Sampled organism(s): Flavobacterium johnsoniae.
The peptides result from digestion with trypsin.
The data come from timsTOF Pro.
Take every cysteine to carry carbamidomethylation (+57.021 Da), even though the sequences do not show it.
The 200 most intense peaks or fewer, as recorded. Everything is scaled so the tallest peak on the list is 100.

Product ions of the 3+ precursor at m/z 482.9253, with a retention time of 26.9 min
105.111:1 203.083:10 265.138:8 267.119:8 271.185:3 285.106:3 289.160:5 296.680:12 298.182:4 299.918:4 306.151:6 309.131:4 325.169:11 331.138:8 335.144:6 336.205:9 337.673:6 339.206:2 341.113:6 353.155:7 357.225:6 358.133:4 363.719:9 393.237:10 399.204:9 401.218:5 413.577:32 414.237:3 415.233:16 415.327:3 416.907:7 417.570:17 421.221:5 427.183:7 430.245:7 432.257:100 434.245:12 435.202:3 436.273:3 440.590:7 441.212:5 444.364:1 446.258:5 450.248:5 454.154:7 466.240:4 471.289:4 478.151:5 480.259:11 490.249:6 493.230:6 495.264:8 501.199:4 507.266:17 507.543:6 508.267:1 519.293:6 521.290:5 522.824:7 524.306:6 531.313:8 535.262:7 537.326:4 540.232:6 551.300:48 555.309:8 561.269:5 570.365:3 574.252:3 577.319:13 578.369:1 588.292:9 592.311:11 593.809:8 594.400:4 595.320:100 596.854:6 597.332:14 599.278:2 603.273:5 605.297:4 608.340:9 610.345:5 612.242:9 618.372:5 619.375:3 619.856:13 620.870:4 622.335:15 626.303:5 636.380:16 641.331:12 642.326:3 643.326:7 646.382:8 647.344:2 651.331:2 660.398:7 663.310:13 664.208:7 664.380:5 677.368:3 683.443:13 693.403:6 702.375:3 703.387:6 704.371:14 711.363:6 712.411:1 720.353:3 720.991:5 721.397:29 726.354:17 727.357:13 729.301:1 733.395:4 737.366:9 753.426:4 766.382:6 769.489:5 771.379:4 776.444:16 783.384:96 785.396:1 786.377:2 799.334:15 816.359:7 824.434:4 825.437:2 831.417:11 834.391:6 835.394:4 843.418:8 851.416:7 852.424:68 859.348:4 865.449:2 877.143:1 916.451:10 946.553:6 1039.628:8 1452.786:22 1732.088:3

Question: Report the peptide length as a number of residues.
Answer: 13 amino acid residues.

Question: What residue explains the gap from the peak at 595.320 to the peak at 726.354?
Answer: Difference 131.034, in line with methionine (M) (residue mass 131.040).

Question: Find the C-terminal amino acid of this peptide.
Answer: Residue: arginine (R).

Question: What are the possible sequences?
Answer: VVHNTLGMYGSIR (prob. 0.99)

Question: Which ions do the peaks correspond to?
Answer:
| m/z | ion |
|---|---|
| 432.257 | y4 |
| 595.320 | y5 |
| 726.354 | y6 |
| 783.384 | y7 |
| 336.205 | b3 |
| 450.248 | b4 |
| 551.300 | b5 |
| 664.380 | b6 |
| 721.397 | b7 |
| 852.424 | b8 |
| 357.225 | y3-H2O |
| 415.233 | y4-NH3 |
| 577.319 | y5-H2O |
| 289.160 | y5-H2O 2+ |
| 490.249 | y9-H2O 2+ |
| 647.344 | b6-NH3 |
| 703.387 | b7-H2O |
| 704.371 | b7-NH3 |
| 636.380 | a6 |
| 693.403 | a7 |
| 335.144 | int. HNT-H2O |
| 353.155 | int. HNT |
| 466.240 | int. HNTL |
| 727.357 | y6 13C |

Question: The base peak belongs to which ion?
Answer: The ion observed at m/z 595.320 is y5. It represents the last 5 residues (YGSIR), charge 1+.

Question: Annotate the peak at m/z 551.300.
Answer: The ion at m/z 551.300 is b5, corresponding to the first 5 residues (VVHNT), charge 1+.

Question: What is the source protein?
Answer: Caldesmon (SAMN05444388_102150, A0A1M5IMA4), residues 427 to 439 (other genes whose proteins hold it: 1).

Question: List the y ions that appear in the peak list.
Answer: y4, y5, y6 and y7.